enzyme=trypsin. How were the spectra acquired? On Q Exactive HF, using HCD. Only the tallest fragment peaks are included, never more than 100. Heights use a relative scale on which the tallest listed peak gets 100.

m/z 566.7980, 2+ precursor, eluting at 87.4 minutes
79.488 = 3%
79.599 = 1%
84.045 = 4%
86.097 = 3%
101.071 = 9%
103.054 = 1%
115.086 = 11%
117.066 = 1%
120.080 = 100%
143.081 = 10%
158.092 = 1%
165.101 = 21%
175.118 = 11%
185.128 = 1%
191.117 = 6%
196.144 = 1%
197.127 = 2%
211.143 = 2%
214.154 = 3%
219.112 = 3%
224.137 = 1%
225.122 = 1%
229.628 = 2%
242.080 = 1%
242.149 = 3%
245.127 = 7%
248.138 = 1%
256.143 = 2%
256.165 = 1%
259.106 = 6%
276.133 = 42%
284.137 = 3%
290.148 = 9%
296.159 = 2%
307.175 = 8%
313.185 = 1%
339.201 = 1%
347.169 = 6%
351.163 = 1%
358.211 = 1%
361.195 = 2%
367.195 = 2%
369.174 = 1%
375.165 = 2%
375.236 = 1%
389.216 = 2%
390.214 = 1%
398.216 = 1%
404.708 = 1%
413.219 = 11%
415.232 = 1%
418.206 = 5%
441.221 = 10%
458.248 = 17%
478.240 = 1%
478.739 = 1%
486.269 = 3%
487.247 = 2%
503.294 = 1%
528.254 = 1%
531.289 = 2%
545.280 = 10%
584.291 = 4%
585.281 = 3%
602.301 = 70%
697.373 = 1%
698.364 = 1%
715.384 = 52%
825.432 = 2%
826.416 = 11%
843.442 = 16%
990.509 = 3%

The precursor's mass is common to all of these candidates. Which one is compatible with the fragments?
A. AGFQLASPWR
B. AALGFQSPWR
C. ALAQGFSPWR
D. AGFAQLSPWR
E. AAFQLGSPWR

It is E, AAFQLGSPWR.

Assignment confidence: confident
Annotated peaks: {"imm(Q-NH3)": 84.045, "imm(L/I)": 86.097, "imm(Q)": 101.071, "a2": 115.086, "imm(F)": 120.080, "b2": 143.081, "y1-NH3": 158.092, "y1": 175.118, "internal-AF-CO": 191.117, "internal-QL-CO": 214.154, "internal-AF": 219.112, "internal-QL": 242.149, "internal-FQ-CO": 248.138, "internal-PW-CO": 256.143, "internal-FQ": 276.133, "internal-PW": 284.137, "b3": 290.148, "internal-AFQ": 347.169, "y2": 361.195, "internal-FQL": 389.216, "a4": 390.214, "y7-H2O^2": 413.219, "b4": 418.206, "y3-NH3": 441.221, "y3": 458.248, "y8-NH3^2": 487.247, "a5": 503.294, "y4-NH3": 528.254, "b5": 531.289, "y4": 545.280, "y5-H2O": 584.291, "y5": 602.301, "y6-H2O": 697.373, "y6-NH3": 698.364, "y6": 715.384, "y7-H2O": 825.432, "y7-NH3": 826.416, "y7": 843.442, "y8": 990.509}